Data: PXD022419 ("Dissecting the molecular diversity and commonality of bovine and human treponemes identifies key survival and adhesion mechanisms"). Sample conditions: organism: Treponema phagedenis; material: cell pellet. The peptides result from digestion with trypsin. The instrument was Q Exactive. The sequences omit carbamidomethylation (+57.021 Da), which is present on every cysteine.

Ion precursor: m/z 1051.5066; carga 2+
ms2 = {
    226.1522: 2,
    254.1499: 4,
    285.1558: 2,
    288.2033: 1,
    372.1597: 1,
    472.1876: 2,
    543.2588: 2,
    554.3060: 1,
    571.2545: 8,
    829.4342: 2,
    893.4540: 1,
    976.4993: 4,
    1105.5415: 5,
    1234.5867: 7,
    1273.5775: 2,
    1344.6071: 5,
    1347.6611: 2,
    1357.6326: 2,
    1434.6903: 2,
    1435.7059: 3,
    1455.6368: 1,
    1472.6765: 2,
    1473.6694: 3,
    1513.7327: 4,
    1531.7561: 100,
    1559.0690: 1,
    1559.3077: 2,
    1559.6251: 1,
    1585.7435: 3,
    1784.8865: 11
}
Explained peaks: 288.2033 -> y2, 554.3060 -> y4, 829.4342 -> y6, 976.4993 -> y7, 1105.5415 -> y8, 1234.5867 -> y9, 1347.6611 -> y10, 1434.6903 -> y11, 1531.7561 -> y12, 1784.8865 -> y15, 472.1876 -> b5, 571.2545 -> b6, 1273.5775 -> b12, 1513.7327 -> y12-H2O, 543.2588 -> a6, 254.1499 -> int(PGV), 1435.7059 -> y11 isotope
Call: MGEPGVPSIEEFFQHELR - very strong, 99%
Modifications: none; Calculated monoisotopic mass: 2100.9939 Da; Mass error: +2.3 ppm; Matched intensity: 85%; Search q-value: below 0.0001; Neutral mass: 2100.999 Da